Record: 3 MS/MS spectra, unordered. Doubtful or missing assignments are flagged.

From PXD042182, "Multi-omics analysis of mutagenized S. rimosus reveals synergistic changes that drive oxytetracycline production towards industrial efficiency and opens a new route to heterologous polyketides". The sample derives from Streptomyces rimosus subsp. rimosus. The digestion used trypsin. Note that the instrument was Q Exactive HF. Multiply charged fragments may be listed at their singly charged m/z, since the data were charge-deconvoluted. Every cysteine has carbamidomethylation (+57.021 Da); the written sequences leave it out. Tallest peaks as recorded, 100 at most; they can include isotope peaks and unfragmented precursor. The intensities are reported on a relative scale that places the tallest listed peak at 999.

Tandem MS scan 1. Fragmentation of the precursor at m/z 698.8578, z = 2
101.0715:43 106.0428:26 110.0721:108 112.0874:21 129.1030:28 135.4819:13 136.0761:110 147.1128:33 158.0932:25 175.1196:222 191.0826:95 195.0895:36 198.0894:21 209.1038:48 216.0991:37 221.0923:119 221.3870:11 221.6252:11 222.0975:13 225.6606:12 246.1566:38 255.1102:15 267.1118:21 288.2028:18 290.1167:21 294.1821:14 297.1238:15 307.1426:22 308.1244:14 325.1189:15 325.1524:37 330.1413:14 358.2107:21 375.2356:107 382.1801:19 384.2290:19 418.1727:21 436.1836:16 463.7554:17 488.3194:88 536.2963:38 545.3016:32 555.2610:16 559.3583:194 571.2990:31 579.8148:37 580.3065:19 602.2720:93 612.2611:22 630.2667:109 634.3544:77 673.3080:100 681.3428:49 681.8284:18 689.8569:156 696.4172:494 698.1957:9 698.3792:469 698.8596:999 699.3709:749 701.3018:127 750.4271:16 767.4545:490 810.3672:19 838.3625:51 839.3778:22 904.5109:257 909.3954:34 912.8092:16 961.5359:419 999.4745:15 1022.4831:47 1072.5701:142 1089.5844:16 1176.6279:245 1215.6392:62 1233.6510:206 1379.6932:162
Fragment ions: 101.0715 is immonium Q; 110.0721 is immonium H; 112.0874 is immonium R-NH3; 136.0761 is immonium Y; 158.0932 is y1-NH3; 175.1196 is y1; 195.0895 is int GH; 198.0894 is int SQ-H2O; 209.1038 is int HA; 216.0991 is int SQ; 221.0923 is b2; 222.0975 is b2 isotope; 288.2028 is y2; 290.1167 is b3-H2O; 308.1244 is b3; 330.1413 is int GSQG; 358.2107 is y3-NH3; 375.2356 is y3; 384.2290 is y7++; 418.1727 is b4-H2O; 436.1836 is b4; 488.3194 is y4; 536.2963 is y10-H2O++; 545.3016 is y10++; 555.2610 is b11++; 559.3583 is y5; 579.8148 is y11-H2O++; 580.3065 is y11-NH3++; 602.2720 is a6; 612.2611 is b6-H2O; 630.2667 is b6; 673.3080 is a7; 689.8569 is precursor-H2O++; 696.4172 is y6; 698.8596 is precursor++; 701.3018 is b7; 750.4271 is y7-NH3; 767.4545 is y7; 810.3672 is a8; 838.3625 is b8; 904.5109 is y8; 909.3954 is b9; 961.5359 is y9; 1022.4831 is b10; 1072.5701 is y10-NH3; 1089.5844 is y10; 1176.6279 is y11; 1215.6392 is y12-H2O; 1233.6510 is y12
Proposed peptides:
1. YGSQGHAHALSLR [high, 99%]
Modified residues: none; Mass error: +0.2 ppm; Matched intensity: 73%; Bond coverage: 12 of 12; Neutral mass: 1395.701 Da

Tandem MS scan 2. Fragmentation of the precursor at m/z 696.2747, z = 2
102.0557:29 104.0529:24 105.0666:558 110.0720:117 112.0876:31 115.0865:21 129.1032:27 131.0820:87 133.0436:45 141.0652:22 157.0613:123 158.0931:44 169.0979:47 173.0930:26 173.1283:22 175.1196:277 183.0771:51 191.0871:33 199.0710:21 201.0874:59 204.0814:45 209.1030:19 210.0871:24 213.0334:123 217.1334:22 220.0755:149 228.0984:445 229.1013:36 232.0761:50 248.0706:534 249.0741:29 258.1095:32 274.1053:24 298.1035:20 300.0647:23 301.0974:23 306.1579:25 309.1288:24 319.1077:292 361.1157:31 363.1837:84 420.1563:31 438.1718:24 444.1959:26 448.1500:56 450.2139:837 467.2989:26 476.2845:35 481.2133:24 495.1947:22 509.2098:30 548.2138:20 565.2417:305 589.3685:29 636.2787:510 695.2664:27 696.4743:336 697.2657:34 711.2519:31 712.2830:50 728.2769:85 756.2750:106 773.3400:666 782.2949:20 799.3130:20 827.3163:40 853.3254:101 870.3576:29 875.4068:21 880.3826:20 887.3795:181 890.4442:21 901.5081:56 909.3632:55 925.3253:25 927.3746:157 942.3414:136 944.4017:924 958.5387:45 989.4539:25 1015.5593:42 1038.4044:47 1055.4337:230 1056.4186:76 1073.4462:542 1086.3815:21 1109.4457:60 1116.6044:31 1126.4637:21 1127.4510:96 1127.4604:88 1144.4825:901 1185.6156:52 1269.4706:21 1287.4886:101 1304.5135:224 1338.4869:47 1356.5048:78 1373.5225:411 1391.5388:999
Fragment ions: none
Proposed peptides: no peptide assigned
Neutral mass: 1390.535 Da

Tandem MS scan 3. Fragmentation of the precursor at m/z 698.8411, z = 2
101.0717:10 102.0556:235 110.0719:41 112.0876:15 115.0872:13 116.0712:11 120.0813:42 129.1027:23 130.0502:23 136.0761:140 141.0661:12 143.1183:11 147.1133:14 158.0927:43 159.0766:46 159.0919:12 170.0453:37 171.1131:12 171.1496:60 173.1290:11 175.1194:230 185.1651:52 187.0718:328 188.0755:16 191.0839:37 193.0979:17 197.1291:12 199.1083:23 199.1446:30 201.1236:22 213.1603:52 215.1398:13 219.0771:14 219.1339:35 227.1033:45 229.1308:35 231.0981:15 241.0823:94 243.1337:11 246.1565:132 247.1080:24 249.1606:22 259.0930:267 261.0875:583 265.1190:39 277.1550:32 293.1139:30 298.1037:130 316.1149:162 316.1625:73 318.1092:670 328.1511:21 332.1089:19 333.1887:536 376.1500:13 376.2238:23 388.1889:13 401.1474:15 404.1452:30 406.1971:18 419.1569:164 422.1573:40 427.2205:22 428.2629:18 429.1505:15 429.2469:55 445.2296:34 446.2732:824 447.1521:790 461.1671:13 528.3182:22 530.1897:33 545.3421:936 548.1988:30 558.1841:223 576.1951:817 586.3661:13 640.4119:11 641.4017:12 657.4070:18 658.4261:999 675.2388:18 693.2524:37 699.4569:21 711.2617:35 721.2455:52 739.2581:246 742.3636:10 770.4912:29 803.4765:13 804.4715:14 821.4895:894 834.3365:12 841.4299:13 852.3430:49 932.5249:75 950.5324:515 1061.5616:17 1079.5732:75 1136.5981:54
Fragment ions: 102.0556 is immonium E; 112.0876 is immonium R-NH3; 136.0761 is immonium Y; 141.0661 is int SA-H2O; 158.0927 is y1-NH3; 159.0766 is int SA; 173.1290 is int LS-CO; 175.1194 is y1; 185.1651 is int LV-CO; 187.0718 is int GE; 188.0755 is int GE isotope; 201.1236 is int LS; 213.1603 is int LV; 229.1308 is y2-NH3; 231.0981 is int EE-CO; 241.0823 is int EE-H2O; 246.1565 is y2; 249.1606 is int YL-CO; 259.0930 is int EE; 261.0875 is b2; 265.1190 is int EY-CO; 277.1550 is int YL; 293.1139 is int EY; 298.1037 is int GEE-H2O; 316.1149 is int GEE; 316.1625 is y3-NH3; 318.1092 is b3; 333.1887 is y3; 376.2238 is int YLV; 388.1889 is int EYL-H2O; 404.1452 is int EEY-H2O; 406.1971 is int EYL; 419.1569 is a4; 422.1573 is int EEY; 428.2629 is y4-H2O; 429.2469 is y4-NH3; 446.2732 is y4; 447.1521 is b4; 528.3182 is y5-NH3; 545.3421 is y5; 548.1988 is a5; 558.1841 is b5-H2O; 576.1951 is b5; 640.4119 is y6-H2O; 641.4017 is y6-NH3; 658.4261 is y6; 711.2617 is a6; 721.2455 is b6-H2O; 739.2581 is b6; 803.4765 is y7-H2O; 821.4895 is y7; 834.3365 is b7-H2O; 852.3430 is b7; 932.5249 is y8-H2O; 950.5324 is y8; 1061.5616 is y9-H2O; 1079.5732 is y9; 1136.5981 is y10
Proposed peptides:
1. YN[Ammonia-loss]GEEYLVLSAR [medium, 70%]
2. another sequence or form [very low, 30%]
Neutral mass: 1395.668 Da